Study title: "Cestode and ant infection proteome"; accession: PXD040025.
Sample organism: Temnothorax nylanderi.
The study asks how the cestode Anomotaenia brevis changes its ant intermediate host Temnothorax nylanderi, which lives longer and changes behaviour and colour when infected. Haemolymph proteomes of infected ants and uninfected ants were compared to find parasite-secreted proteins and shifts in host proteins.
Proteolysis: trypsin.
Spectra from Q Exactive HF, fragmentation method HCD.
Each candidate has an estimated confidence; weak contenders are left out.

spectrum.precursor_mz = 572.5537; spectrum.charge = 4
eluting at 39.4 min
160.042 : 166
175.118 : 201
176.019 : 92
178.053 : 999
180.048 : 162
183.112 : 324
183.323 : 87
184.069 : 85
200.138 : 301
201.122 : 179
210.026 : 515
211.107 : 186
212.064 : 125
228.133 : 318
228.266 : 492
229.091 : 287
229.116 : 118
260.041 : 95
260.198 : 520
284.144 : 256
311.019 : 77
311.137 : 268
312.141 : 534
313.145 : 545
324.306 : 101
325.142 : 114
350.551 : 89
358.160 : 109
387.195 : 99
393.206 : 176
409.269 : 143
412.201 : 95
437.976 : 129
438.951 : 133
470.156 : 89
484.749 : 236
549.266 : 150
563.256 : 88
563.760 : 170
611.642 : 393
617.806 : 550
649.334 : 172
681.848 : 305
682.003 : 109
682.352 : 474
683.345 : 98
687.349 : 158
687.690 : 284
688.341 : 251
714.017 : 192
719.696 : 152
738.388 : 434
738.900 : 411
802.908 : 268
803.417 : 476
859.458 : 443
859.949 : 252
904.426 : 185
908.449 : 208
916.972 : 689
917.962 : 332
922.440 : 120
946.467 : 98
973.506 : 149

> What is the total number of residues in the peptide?
It contains 19 residues.

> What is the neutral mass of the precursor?
2286.186 Da = 4 × (m/z − 1.00728).

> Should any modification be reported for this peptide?
No.

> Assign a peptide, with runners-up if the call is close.
LNNIDLELKHEREQSGHVR (prob. 0.99)

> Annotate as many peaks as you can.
{"175.118": "y1", "200.138": "a2", "211.107": "b2-NH3", "228.133": "b2", "325.142": "b3-NH3", "358.160": "internal DLE", "412.201": "y10+++", "484.749": "y8++", "549.266": "y9++", "611.642": "y15+++", "617.806": "y10++", "649.334": "y16+++", "681.848": "y11++", "682.352": "y11++ M+1", "683.345": "y6", "687.349": "y17+++", "738.388": "b12++", "802.908": "b13++", "859.458": "y14++", "908.449": "y15-NH3++", "916.972": "y15++", "973.506": "y16++"}

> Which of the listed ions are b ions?
b2, b12 and b13.